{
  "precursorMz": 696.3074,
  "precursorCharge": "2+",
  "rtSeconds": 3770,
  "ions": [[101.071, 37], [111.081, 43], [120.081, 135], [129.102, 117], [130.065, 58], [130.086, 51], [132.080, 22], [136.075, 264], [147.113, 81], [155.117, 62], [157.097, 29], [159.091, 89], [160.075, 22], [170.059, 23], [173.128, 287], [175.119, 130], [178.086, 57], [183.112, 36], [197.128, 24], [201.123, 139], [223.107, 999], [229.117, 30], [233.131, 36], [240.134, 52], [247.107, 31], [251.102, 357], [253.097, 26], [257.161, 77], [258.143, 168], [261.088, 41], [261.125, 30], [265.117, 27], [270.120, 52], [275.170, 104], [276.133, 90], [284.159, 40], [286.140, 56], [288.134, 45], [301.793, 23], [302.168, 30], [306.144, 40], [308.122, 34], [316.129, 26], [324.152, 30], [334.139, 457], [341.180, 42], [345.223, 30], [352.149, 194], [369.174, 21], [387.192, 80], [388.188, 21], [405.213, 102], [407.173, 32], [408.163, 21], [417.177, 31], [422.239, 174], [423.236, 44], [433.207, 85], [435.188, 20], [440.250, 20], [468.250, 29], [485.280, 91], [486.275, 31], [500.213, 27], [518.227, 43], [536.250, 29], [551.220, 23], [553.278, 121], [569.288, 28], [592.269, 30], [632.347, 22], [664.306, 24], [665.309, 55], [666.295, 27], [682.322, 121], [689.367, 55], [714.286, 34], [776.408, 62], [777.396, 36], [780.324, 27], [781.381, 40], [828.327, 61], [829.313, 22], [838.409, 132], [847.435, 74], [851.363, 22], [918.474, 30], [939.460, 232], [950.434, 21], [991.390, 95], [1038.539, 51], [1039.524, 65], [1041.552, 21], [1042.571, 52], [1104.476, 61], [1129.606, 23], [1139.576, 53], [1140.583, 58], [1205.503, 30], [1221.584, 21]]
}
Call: WTIYNYC(cam)TDR (fairly high, 90%)
Mods: carbamidomethylation on C7
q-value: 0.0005
Measured neutral mass: 1390.600 Da
Residues the ladder does not order: W1-T2, C7-D9
Explained peaks: y1 = 175.119, y4 = 551.220, y5 = 714.286, y6 = 828.327, y7 = 991.390, y8 = 1104.476, b2 = 288.134, b2-H2O = 270.120, imm Y = 136.075, imm W = 159.091
Probably co-isolated: SYTVTGVEMFQK (2+), giving y1 = 147.113, b2 = 251.102, y2 = 275.170, b3 = 352.149, y3 = 422.239, y4 = 553.278, y5 = 682.322, y7 = 838.409, y8 = 939.460, y10 = 1139.576

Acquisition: Taxon: Arabidopsis thaliana. The protein sample was treated with trypsin for digestion. The peptide ions were fragmented by HCD; the mass spectrometer was Q Exactive HF-X.